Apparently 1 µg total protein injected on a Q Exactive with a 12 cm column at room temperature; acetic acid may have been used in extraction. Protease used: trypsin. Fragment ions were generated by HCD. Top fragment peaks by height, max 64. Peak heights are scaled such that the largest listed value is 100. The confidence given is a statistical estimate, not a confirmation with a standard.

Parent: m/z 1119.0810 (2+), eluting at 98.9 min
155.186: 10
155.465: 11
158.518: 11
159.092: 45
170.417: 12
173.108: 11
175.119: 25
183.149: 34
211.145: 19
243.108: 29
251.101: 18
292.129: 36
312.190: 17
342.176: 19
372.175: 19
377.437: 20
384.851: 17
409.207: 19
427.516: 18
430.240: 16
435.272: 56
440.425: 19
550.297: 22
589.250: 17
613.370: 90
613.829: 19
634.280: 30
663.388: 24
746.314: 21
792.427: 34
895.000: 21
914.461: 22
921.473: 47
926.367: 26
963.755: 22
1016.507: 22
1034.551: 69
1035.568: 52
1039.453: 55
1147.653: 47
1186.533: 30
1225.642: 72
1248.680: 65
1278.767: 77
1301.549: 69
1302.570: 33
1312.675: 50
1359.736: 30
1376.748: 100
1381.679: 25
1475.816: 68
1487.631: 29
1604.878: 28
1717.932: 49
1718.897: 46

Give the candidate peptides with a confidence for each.
IDYQNQVQTLLEEIDFLR, almost certain

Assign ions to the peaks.
- 175.119: y1
- 342.176: int(NQV)
- 372.175: int(LEE)
- 435.272: y3
- 550.297: y4
- 634.280: b5
- 663.388: y5
- 792.427: y6
- 921.473: y7
- 1034.551: y8
- 1147.653: y9
- 1248.680: y10
- 1359.736: y11-NH3
- 1376.748: y11
- 1475.816: y12
- 1717.932: y14

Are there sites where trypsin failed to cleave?
No missed cleavages.

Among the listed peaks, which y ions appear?
y1, y3, y4, y5, y6, y7, y8, y9, y10, y11, y12 and y14.

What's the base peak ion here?
Ion y11 is the peak at m/z 1376.748: the last 11 residues (QTLLEEIDFLR), charge 1+.

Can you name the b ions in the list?
b5.